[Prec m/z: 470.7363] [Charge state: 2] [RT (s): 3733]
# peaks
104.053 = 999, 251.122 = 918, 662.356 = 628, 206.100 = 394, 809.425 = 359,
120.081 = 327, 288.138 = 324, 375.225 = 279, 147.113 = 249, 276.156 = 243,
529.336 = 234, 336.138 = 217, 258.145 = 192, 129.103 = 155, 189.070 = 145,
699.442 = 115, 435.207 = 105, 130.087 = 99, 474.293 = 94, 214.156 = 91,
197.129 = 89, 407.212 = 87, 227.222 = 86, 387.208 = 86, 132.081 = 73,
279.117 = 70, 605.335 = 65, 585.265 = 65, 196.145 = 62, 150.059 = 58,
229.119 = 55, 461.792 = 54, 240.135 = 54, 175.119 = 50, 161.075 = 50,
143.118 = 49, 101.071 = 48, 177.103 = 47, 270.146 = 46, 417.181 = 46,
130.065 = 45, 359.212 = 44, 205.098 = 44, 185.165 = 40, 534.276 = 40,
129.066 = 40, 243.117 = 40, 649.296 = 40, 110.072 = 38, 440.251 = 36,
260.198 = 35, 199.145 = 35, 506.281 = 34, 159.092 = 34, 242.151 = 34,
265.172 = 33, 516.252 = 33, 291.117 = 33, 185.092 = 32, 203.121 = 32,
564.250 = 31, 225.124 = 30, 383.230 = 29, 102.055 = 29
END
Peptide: MFGMVVEK
Confidence: 99%
Calculated monoisotopic mass: 939.4558 Da
Precursor error: +2.4 ppm
Share of listed intensity explained: 70%
Bonds covered: 7 of 7
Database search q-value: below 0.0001
From protein: Exportin-2 (cse1l, Q7SZC2)
Residues: 817-824
Protein's organism: Danio rerio
Measured neutral mass: 939.458 Da
Order not shown by the fragments: none
Fragment assignments:
102.055: imm. E
104.053: imm. M
120.081: imm. F
129.103: y1-18
130.087: y1-17
147.113: y1
161.075: int(GM-28)
177.103: int(FG-28)
189.070: int(GM)
199.145: int(VV)
205.098: int(FG)
229.119: int(VE)
251.122: a2
258.145: y2-18
276.156: y2
279.117: b2
288.138: int(GMV)
336.138: b3
375.225: y3
387.208: int(GMVV)
435.207: int(FGMV)
474.293: y4
605.335: y5
662.356: y6
809.425: y7

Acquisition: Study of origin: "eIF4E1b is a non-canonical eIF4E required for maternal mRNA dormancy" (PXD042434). Taxon: Danio rerio. Protease for the digest: trypsin. The peptide ions were fragmented by HCD.